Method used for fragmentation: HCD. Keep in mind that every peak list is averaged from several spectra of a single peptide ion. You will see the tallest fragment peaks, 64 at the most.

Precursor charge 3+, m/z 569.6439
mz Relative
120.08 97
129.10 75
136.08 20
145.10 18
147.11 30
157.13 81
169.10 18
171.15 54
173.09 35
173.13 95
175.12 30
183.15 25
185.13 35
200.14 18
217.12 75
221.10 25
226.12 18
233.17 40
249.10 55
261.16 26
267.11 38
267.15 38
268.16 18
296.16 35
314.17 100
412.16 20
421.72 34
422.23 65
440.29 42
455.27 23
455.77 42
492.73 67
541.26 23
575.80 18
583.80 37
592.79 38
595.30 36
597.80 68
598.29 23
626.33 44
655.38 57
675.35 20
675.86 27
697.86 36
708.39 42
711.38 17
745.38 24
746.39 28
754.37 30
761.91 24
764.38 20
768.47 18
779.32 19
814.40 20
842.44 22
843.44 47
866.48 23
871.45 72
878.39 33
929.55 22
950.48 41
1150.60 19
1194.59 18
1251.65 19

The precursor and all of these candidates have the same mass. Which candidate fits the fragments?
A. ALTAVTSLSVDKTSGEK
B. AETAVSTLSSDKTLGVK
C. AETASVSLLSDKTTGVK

A, peptide ALTAVTSLSVDKTSGEK. Tally of matched b and y ions: 11 for A, 1 for B and 1 for C.

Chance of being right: 99%
Ion assignments: 147.11 (y1) | 764.38 (y7) | 950.48 (y9) | 1150.60 (y11) | 575.80 (y11++) | 1251.65 (y12) | 626.33 (y12++) | 675.86 (y13++) | 711.38 (y14++) | 761.91 (y15++) | 185.13 (b2) | 129.10 (y1-H2O) | 157.13 (a2)